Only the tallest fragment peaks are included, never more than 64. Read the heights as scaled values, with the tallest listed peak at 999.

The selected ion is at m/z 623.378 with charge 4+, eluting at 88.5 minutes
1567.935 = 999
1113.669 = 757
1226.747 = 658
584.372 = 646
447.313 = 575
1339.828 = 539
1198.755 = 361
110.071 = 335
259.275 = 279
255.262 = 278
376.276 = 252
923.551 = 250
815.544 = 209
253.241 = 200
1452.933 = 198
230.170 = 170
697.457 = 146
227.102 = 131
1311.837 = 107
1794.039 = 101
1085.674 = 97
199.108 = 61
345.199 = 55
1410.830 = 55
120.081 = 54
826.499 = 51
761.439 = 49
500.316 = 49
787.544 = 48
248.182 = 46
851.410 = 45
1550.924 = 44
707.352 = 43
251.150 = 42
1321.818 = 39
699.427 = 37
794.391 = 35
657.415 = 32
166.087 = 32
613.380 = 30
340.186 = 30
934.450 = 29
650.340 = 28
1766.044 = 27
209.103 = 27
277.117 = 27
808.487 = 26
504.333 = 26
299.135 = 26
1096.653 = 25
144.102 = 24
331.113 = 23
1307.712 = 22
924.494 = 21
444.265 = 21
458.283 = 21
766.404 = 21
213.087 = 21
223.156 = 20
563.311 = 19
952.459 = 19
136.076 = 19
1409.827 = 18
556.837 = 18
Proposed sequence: (tmt)-DLK(tmt)PSNILLDPELHAK(tmt)
Estimated probability: 0.99
Close rivals: none in contention
Modifications: a TMT 6/10/11-plex tag on the N-terminus, a TMT 6/10/11-plex tag on K3 and a TMT 6/10/11-plex tag on K16
Share of listed intensity explained: 82%
Bonds covered: 14 of 15
Source protein: Receptor-interacting serine/threonine-protein kinase 3 (Ripk3, Q9QZL0)
Order not shown by the fragments: P4-S5
Peak assignments:
| m/z | ion |
|---|---|
| 1567.935 | b10 |
| 1113.669 | b6 |
| 1226.747 | b7 |
| 584.372 | y3 |
| 447.313 | y2 |
| 1339.828 | b8 |
| 1198.755 | a7 |
| 110.071 | imm. H |
| 376.276 | y1 |
| 923.551 | y6 |
| 815.544 | b3 |
| 1452.933 | b9 |
| 230.170 | cleaved tag |
| 697.457 | y4 |
| 227.102 | internal PE |
| 1311.837 | a8 |
| 1794.039 | b12 |
| 1085.674 | a6 |
| 199.108 | internal PE-CO |
| 345.199 | b1 |
| 826.499 | y5 |
| 500.316 | b5++ |
| 787.544 | a3 |
| 1550.924 | b10-NH3 |
| 251.150 | internal LH |
| 1321.818 | b8-H2O |
| 340.186 | internal PEL |
| 1766.044 | a12 |
| 209.103 | internal HA |
| 808.487 | y5-H2O |
| 299.135 | internal PSN |
| 1096.653 | b6-NH3 |
| 458.283 | b2 |
| 213.087 | internal DP |
| 223.156 | internal LH-CO |

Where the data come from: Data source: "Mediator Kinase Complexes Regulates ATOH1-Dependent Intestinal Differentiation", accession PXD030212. Sample source (organism): Mus musculus. Experimental condition: material: small intestinal organoids. Protease for the digest: trypsin. Which instrument? Orbitrap Exploris 480.